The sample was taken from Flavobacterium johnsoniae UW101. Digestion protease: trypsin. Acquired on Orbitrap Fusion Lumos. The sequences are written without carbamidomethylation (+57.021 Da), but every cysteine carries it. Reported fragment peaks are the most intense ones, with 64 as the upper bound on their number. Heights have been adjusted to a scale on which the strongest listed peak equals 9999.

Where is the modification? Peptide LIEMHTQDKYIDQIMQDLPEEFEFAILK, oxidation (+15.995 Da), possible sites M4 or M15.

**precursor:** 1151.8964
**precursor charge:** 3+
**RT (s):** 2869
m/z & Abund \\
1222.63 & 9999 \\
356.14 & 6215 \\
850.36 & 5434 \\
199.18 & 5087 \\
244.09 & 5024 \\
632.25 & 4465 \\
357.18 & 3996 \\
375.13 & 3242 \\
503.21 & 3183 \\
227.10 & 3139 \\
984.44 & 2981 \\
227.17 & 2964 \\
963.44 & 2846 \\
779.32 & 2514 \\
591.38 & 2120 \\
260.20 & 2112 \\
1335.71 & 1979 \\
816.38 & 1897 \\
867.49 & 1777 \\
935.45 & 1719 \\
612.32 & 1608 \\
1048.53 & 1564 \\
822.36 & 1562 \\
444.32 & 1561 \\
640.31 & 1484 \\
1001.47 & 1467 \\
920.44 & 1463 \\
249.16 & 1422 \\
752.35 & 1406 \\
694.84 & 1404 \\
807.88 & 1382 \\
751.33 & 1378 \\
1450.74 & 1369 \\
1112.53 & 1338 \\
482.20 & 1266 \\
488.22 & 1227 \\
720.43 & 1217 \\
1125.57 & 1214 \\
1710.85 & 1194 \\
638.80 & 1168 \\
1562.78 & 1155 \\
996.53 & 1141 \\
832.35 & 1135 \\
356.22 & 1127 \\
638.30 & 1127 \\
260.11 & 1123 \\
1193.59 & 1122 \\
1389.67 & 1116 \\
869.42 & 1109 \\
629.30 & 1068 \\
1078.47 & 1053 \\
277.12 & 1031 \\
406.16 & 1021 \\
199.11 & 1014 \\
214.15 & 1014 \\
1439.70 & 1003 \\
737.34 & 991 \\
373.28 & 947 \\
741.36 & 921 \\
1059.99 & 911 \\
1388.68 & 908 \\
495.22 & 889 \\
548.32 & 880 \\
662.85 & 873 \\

The peptide is LIEM[Oxidation]HTQDKYIDQIMQDLPEEFEFAILK; the site is M4. There is a fit between b5+ at 640.31, b13++ at 816.38 and b8+ at 984.44 and M4, and none between b5+ at 640.31, b13++ at 816.38 and b8+ at 984.44 and M15.

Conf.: very high, 99%
Peaks accounted for: 260.20: y2+, 373.28: y3+, 444.32: y4+, 591.38: y5+, 720.43: y6+, 867.49: y7+, 996.53: y8+, 1125.57: y9+, 1222.63: y10+, 1335.71: y11+, 1450.74: y12+, 227.17: b2+, 356.22: b3+, 640.31: b5+, 741.36: b6+, 869.42: b7+, 984.44: b8+, 1112.53: b9+, 638.30: b10++, 1388.68: b11+, 694.84: b11++, 752.35: b12++, 816.38: b13++, 1059.99: b17++, 920.44: b8-CH4SO+, 1048.53: b9-CH4SO+, 629.30: b10-H2O++, 1439.70: b12-CH4SO+, 807.88: b13-NH3++, 199.18: a2+, 612.32: a5+, 199.11: PE-CO internal, 227.10: PE internal, 244.09: QD internal, 260.11: MQ internal, 277.12: EF internal, 356.14: PEE internal, 357.18: IDQ internal, 375.13: MQD internal, 406.16: EEF internal, 482.20: HTQD internal, 488.22: DQIM internal, 495.22: FEFA internal, 503.21: PEEF internal, 632.25: PEEFE internal, 779.32: PEEFEF internal, 638.80: b10++ isotope